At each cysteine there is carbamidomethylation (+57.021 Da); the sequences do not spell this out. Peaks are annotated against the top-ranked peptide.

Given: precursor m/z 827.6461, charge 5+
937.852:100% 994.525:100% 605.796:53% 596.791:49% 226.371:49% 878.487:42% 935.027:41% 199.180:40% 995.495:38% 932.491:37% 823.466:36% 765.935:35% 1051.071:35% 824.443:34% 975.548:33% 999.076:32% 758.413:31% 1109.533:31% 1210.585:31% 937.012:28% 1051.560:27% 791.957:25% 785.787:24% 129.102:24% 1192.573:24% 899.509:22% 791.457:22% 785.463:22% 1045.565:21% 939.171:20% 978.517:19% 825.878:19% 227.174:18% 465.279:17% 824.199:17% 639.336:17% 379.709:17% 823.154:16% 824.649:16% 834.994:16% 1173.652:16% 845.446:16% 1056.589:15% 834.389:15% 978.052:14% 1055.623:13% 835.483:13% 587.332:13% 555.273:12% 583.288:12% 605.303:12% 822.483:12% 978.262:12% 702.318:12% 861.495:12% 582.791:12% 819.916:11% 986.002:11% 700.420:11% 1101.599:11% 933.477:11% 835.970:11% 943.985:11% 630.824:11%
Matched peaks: 791.457 y(15)^2 | 878.487 y(17)^2 +SS | 935.027 y(18)^2 +L | 999.076 y(19)^2 +K | 1055.623 y(20)^2 +I | 785.463 y(22)^3 +ML | 823.154 y(23)^3 +I | 861.495 y(24)^3 +D | 899.509 y(25)^3 +N | 937.852 y(26)^3 +D | 975.548 y(27)^3 +L | 227.174 b(2) +II | 465.279 b(4) +TH | 995.495 b(9) | 1109.533 b(10) +N | 555.273 b(10)^2 | 1210.585 b(11) +T | 605.796 b(11)^2 | 834.389 b(15)^2 | 1192.573 b(11)-H2O | 596.791 b(11)-H2O^2 | 825.878 b(15)-NH3^2 | 199.180 a(2) | 791.957 y(15)^2 iso1
Possible identities:
1. IITHPNFN(+0.98)GNTLDNDIMLIKLSSPATLNSRVATVSLPR - 55%
2. IITHPN(+0.98)FNGNTLDNDIMLIKLSSPATLNSRVATVSLPR - 30%
3. none of these - 15%
The doubt is over which residue is modified.
From protein: Trypsin (P00761); Location: 78-115; Organism: Sus scrofa; Precursor neutral mass: 4133.194 Da

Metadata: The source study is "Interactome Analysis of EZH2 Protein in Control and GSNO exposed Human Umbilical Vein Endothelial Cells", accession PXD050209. The specimen is from Homo sapiens. Recorded for this sample: strain: HUVEC; material: endothelial cell lysate; extract: EZH2 immunoprecipitate. Digestion was done with trypsin. Which instrument and fragmentation? Orbitrap Exploris 240 and HCD.